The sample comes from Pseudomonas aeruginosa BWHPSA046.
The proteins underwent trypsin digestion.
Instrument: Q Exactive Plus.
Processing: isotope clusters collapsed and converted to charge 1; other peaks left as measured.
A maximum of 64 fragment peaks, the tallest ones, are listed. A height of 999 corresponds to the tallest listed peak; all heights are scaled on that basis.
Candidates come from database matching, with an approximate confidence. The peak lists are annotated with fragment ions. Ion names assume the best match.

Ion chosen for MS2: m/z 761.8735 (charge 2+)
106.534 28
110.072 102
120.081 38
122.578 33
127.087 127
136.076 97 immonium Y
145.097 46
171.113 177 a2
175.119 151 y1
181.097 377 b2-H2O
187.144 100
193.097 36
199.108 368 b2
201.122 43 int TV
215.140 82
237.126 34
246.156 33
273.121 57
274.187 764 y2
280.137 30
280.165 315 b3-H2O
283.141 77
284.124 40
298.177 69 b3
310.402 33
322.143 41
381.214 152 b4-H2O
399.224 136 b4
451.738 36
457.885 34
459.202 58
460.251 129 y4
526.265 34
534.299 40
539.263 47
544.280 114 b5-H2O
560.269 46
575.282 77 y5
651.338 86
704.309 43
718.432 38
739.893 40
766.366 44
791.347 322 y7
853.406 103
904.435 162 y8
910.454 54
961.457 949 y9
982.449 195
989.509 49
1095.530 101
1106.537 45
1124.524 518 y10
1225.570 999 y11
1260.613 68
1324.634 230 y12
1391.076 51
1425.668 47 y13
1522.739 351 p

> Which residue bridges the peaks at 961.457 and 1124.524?
Observed difference: 163.067. Matching residue: tyrosine (Y). Residue mass: 163.063.

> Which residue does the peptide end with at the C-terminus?
Arginine (R).

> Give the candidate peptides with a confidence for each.
PTVTYGLSEDADVR (confidence 0.99)

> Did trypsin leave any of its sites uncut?
No missed sites.

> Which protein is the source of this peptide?
UDP-N-acetylmuramate--L-alanine ligase (murC, Q9HW02), residues 242 to 255.